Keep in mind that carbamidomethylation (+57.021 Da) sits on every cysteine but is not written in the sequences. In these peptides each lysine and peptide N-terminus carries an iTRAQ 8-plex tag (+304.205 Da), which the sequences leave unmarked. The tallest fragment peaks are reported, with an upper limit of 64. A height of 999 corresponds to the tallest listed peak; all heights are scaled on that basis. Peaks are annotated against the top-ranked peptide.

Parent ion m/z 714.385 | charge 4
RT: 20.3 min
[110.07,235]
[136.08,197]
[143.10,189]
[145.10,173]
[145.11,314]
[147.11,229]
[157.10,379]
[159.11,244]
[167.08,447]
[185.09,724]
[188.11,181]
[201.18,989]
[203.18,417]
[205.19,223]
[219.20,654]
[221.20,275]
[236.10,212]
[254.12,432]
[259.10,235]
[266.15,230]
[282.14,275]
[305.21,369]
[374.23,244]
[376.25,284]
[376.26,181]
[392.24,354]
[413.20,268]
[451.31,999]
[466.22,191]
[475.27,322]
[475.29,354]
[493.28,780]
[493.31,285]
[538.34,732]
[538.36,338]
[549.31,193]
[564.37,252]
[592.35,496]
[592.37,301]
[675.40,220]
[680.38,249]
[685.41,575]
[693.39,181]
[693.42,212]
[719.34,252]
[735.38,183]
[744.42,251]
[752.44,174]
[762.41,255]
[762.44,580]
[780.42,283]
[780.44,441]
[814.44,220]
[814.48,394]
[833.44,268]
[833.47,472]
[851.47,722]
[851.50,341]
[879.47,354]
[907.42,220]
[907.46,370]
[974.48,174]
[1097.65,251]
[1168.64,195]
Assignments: 266.15 is internal-APP, 282.14 is internal-PPS, 305.21 is whole tag, 392.24 is b1, 413.20 is internal-PSVE, 451.31 is y1, 475.29 is b2-H2O, 493.28 is b2, 538.36 is y2, 549.31 is y7 2+, 564.37 is a3, 592.37 is b3, 675.40 is b4-H2O, 685.41 is y3, 693.42 is b4, 752.44 is a5, 762.44 is b5-H2O, 780.44 is b5, 814.44 is y4, 833.47 is b6-H2O, 851.47 is b6, 1168.64 is y8
Peptide: STVTSAPPSPSPSSVAPSVEFSK
Confidence in the match: 0.99
Other possibilities: nothing close
Mods: only the fixed ones
Chemical formula: C112[13C]14H204N30[15N]2O42
Monoisotopic mass: 2853.5221 Da
Explained intensity: 39%
Bonds covered: 12 of 22
Precursor neutral mass: 2853.511 Da
Residues the ladder does not order: P7-V15, P17-V19

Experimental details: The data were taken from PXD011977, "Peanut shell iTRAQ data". The specimen is from Arachis hypogaea. The sample: run type: fraction series; material: shell; extract: high-pH reversed-phase peptide fraction; itraq channels: mixed treatment conditions. Proteins were digested with trypsin. MS/MS acquired on TripleTOF 5600.